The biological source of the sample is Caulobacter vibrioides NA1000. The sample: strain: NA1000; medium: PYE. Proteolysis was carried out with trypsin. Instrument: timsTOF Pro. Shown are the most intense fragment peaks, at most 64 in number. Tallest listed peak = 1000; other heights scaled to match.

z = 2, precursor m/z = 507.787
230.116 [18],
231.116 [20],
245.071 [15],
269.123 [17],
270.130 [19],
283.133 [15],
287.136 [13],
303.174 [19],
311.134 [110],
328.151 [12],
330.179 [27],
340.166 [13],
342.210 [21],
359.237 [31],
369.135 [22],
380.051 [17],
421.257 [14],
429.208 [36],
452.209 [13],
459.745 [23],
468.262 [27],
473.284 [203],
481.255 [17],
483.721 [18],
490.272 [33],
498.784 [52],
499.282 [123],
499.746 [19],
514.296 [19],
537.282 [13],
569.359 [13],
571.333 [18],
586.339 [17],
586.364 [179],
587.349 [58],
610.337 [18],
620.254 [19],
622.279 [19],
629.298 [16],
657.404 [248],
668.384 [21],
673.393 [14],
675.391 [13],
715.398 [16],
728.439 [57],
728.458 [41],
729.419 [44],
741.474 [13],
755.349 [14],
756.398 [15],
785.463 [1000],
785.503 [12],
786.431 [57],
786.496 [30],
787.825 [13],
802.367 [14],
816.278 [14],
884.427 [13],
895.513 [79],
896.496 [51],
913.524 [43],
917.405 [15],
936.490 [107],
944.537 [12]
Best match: TQGAAINALR (confidence 0.99)
Elemental formula: C42H75N15O14; Calculated monoisotopic mass: 1013.5618 Da; Intensity explained: 64%; Bond coverage: 7 of 9; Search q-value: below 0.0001; Precursor neutral mass: 1013.559 Da
Ions assigned:
785.463 y8
657.404 y6
473.284 y4
586.364 y5
499.282 p-NH3++
728.439 y7
498.784 p-H2O++
896.496 y9-NH3
913.524 y9
429.208 b5
359.237 y3
342.210 y3-NH3
230.116 b2
269.123 b3-H2O
340.166 b4-H2O
287.136 b3